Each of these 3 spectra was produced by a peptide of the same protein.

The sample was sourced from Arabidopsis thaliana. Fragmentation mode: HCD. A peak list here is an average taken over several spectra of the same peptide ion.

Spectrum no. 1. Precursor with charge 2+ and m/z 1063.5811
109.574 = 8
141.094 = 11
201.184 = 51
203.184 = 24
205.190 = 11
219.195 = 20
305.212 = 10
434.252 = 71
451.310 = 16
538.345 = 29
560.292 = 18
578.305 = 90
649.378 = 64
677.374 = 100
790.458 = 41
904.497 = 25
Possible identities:
* (+304.21)-ESGVINEQNLAESK(+304.21) (confidence 99%)
What each peak is:
mz,ion
305.212,whole tag
434.252,b1
451.310,y1
538.345,y2
560.292,b3-H2O
578.305,b3
649.378,y3-H2O
677.374,b4
790.458,b5
904.497,b6

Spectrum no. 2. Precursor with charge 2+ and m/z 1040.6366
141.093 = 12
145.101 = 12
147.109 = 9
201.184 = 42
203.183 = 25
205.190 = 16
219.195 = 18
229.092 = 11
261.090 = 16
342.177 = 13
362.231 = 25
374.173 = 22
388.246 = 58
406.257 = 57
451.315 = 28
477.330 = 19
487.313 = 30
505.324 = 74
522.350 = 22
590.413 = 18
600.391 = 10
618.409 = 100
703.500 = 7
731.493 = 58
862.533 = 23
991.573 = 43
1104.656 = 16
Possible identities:
* (+304.21)-TVLIMELINNIAK(+304.21) (confidence 99%)
What each peak is:
mz,ion
229.092,int NN
261.090,int ME
342.177,int INN
374.173,int IME
406.257,b1
451.315,y1
477.330,a2
487.313,b2-H2O
505.324,b2
522.350,y2
590.413,a3
618.409,b3
703.500,a4
731.493,b4
862.533,b5
991.573,b6
1104.656,b7

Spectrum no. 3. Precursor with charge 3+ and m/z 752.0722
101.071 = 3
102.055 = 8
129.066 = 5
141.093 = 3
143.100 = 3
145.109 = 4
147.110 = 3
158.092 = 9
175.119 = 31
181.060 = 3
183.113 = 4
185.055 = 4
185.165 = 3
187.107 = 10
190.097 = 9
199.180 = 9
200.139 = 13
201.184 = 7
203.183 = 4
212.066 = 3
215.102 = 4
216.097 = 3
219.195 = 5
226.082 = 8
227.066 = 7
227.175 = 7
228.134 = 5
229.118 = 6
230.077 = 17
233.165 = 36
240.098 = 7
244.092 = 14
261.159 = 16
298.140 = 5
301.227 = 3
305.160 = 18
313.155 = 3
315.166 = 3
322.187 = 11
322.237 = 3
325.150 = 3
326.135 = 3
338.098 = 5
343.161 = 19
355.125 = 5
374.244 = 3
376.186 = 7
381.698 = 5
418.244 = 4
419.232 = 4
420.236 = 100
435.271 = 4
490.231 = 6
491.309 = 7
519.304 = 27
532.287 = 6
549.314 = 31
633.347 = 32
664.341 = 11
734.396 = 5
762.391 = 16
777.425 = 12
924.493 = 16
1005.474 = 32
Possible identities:
* (+304.21)-DVNEQDVLLFIDNIFR (confidence 99%)
What each peak is:
mz,ion
101.071,Imm-Q
102.055,Imm-E
158.092,y1-NH3
175.119,y1
187.107,int DV-CO
199.180,int LL-CO
200.139,int NI-CO
215.102,int DV
216.097,int NE-CO
226.082,int NE-H2O
227.175,int LL
228.134,int NI
229.118,int ID
230.077,int DN
233.165,int LF-CO
244.092,int NE
261.159,int LF
305.160,y2-NH3
322.187,y2
325.150,int VNE-H2O
343.161,int VNE
374.244,int LLF
376.186,int FID
418.244,y3-NH3
420.236,b1
435.271,y3
490.231,int FIDN
491.309,a2
519.304,b2
532.287,y4-NH3
549.314,y4
633.347,b3
664.341,y5
734.396,a4
762.391,b4
777.425,y6
924.493,y7
1005.474,b6

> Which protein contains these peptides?
ATP synthase subunit beta, chloroplastic (atpB, P19366).

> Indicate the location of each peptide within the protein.
TVLIMELINNIAK (179-191), ESGVINEQNLAESK (218-231), DVNEQDVLLFIDNIFR (262-277).

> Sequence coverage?
Coverage 9% (43/498 residues).